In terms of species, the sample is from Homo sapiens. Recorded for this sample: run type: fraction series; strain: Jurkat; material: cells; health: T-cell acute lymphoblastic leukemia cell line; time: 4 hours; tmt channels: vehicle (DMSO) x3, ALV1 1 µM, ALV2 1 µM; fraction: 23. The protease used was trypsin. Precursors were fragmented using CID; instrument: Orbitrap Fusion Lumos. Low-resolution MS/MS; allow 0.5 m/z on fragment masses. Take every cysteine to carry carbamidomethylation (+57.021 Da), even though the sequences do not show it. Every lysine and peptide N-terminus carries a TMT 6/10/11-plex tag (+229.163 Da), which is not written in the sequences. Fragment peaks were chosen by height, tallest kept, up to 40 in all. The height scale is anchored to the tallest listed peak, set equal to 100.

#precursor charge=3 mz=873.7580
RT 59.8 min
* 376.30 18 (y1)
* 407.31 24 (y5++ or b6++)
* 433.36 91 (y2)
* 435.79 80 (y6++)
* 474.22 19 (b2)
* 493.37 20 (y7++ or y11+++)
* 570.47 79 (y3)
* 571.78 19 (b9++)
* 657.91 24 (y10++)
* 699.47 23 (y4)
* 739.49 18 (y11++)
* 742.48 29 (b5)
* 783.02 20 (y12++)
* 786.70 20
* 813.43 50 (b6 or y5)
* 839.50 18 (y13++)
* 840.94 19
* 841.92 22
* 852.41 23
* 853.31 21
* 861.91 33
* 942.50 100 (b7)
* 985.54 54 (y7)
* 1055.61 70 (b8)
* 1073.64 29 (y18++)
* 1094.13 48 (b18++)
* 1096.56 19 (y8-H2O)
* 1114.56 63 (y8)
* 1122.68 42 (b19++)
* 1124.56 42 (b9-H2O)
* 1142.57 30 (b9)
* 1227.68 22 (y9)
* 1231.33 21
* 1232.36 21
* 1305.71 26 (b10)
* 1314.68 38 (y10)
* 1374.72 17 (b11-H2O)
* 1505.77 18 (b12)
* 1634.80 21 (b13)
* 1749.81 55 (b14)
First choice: DEGPNAEISYSIEDGNEHGK (0.99)
Elemental formula: C105[13C]8H173N27[15N]2O42
Monoisotopic mass: 2618.2502 Da
Mass error: +0.8 ppm
Bond coverage: 14 of 19
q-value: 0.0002
Protein match: Protocadherin Fat 1 (FAT1, Q14517)